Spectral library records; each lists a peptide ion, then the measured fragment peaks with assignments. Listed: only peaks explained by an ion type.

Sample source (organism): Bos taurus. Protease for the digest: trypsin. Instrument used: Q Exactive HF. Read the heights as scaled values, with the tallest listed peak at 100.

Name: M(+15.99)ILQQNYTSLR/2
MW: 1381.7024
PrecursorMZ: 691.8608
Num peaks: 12
136.075 10 imm. Y
175.119 23 y1
233.132 100 a2
261.126 37 b2
374.209 31 b3
375.236 11 y3
476.286 20 y4
639.347 12 y5
753.390 22 y6
881.452 21 y7
1009.501 36 y8
1122.583 26 y9
Probability: 99%